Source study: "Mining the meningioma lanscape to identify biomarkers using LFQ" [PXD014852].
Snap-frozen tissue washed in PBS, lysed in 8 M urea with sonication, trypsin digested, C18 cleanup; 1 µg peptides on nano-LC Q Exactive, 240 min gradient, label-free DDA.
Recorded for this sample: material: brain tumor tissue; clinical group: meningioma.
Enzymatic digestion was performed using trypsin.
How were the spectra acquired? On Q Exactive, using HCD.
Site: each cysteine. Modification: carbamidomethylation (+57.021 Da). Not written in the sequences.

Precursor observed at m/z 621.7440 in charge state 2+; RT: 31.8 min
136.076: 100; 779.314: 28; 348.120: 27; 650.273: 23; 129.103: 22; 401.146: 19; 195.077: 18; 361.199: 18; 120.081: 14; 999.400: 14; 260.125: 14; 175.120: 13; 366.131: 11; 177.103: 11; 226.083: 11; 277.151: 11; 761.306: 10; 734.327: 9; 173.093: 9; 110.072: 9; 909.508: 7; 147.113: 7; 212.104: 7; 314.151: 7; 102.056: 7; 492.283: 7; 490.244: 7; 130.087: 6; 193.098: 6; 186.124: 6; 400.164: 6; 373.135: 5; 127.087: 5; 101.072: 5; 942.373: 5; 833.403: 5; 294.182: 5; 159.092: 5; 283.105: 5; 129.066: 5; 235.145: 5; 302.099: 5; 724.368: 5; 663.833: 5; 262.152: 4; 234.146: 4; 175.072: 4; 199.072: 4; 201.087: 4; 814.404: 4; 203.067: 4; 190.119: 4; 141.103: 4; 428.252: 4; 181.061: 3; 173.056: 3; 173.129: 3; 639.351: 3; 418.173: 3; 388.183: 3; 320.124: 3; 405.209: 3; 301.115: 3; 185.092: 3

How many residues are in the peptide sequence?
Residue count: 9.

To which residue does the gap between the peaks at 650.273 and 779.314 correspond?
The separation is 129.041, consistent with glutamate (E) at residue mass 129.043.

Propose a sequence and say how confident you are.
ENGYECEWR
Estimated confidence: near certain, 99%

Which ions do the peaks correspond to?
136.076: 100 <Imm-Y>; 779.314: 28 <y5>; 348.120: 27 <?>; 650.273: 23 <y4>; 129.103: 22 <?>; 401.146: 19 <?>; 195.077: 18 <?>; 361.199: 18 <y2>; 120.081: 14 <?>; 999.400: 14 <y7>; 260.125: 14 <?>; 175.120: 13 <y1>; 366.131: 11 <?>; 177.103: 11 <?>; 226.083: 11 <b2-H2O>; 277.151: 11 <?>; 761.306: 10 <y5-H2O>; 734.327: 9 <?>; 173.093: 9 <?>; 110.072: 9 <?>; 909.508: 7 <?>; 147.113: 7 <?>; 212.104: 7 <?>; 314.151: 7 <?>; 102.056: 7 <a1>; 492.283: 7 <?>; 490.244: 7 <y3>; 130.087: 6 <?>; 193.098: 6 <?>; 186.124: 6 <?>; 400.164: 6 <?>; 373.135: 5 <?>; 127.087: 5 <?>; 101.072: 5 <?>; 942.373: 5 <y6>; 833.403: 5 <?>; 294.182: 5 <?>; 159.092: 5 <Imm-W>; 283.105: 5 <b3-H2O>; 129.066: 5 <?>; 235.145: 5 <?>; 302.099: 5 <?>; 724.368: 5 <?>; 663.833: 5 <?>; 262.152: 4 <?>; 234.146: 4 <?>; 175.072: 4 <?>; 199.072: 4 <?>; 201.087: 4 <?>; 814.404: 4 <?>; 203.067: 4 <?>; 190.119: 4 <?>; 141.103: 4 <?>; 428.252: 4 <?>; 181.061: 3 <?>; 173.056: 3 <?>; 173.129: 3 <?>; 639.351: 3 <?>; 418.173: 3 <?>; 388.183: 3 <?>; 320.124: 3 <?>; 405.209: 3 <?>; 301.115: 3 <b3>; 185.092: 3 <?>

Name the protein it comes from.
von Willebrand factor (VWF, P04275), residues 1137 to 1145.